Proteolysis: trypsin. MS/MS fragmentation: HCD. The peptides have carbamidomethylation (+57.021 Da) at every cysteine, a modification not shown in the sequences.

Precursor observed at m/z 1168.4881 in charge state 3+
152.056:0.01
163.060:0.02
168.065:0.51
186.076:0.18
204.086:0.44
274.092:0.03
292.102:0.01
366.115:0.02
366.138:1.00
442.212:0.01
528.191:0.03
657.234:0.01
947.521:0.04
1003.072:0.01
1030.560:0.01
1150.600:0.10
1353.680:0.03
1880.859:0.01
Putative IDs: not identified
Precursor neutral mass: 3502.442 Da